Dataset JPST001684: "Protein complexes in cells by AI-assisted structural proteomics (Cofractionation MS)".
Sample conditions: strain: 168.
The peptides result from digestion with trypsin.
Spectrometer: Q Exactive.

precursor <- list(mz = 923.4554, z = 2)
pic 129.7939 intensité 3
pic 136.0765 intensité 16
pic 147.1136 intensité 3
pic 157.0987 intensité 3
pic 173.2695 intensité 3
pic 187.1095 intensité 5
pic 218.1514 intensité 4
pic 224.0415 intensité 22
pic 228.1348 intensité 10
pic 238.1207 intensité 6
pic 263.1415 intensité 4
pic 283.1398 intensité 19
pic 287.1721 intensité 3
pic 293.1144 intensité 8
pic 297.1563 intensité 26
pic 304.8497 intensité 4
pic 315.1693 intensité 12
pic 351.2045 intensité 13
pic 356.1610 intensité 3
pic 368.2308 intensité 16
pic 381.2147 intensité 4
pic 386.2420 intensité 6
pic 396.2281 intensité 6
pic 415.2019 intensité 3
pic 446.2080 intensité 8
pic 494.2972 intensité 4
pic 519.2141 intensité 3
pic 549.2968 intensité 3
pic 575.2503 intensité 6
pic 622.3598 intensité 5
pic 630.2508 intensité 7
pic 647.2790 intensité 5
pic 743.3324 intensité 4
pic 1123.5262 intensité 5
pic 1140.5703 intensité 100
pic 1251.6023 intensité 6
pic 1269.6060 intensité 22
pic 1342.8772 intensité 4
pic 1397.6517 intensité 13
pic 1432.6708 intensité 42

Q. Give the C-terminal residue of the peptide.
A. That is lysine (K).

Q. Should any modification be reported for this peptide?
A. Nope.

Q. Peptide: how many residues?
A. Its length is 17 residues.

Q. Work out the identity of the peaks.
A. 1140.5703 = y10; 1432.6708 = y12; 297.1563 = b4-H2O; 1269.6060 = y11; 136.0765 = imm. Y; 315.1693 = b4; 228.1348 = b3; 293.1144 = int. YE; 396.2281 = b5-H2O; 1251.6023 = y11-H2O; 622.3598 = y5; 1123.5262 = y10-NH3; 647.2790 = int. PSGNYQ; 187.1095 = int. SV; 218.1514 = y2; 263.1415 = int. VY; 381.2147 = y3; 494.2972 = y4; 147.1136 = y1; 287.1721 = a4

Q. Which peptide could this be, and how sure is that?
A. GGISVYEPSGNYQLYAK (99%)

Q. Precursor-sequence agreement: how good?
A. m/z calculated: 923.4545. Resulting error: +1.0 ppm.

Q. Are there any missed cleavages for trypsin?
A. No, none.

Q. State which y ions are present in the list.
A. y1, y2, y3, y4, y5, y10, y11 and y12.

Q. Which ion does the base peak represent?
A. Peak m/z 1140.5703 -> y10: the last 10 residues (PSGNYQLYAK), charge 1+.